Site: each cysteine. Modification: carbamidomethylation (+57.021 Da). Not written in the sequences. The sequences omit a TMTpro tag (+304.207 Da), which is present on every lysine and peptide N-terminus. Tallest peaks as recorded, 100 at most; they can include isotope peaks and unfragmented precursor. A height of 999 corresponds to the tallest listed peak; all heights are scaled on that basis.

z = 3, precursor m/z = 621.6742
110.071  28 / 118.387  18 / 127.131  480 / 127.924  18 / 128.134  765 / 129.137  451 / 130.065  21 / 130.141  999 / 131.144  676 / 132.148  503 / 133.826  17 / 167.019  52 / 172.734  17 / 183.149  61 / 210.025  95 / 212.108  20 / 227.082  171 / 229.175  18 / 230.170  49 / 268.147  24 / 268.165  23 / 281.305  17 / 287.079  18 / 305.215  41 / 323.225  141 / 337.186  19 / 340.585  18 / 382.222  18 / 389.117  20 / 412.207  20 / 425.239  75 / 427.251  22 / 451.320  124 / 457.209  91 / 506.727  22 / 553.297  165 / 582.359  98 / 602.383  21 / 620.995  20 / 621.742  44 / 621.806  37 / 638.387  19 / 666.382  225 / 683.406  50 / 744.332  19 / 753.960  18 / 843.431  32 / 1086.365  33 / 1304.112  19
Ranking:
1. TM(+15.99)IPLGSCTMK (high, 99%)
Calculated mass: 1861.9961 Da
Measured neutral mass: 1862.001 Da
Order taken from the database: T1-M2, P4-S7
Identified fragments: 127.13 reporter ion, 128.13 reporter ion, 129.14 reporter ion, 130.14 reporter ion, 131.14 reporter ion, 132.15 reporter ion, 268.17 int. PLG, 305.22 intact tag, 451.32 y1, 553.30 b2, 582.36 y2, 602.38 b3-CH4SO, 638.39 a3, 666.38 b3, 683.41 y3, 843.43 y4

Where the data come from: The enzyme used for digestion was trypsin. Acquired on Orbitrap Exploris 480. These are deconvoluted peaks, so an ion of higher charge, the precursor included, can appear at its 1+ m/z.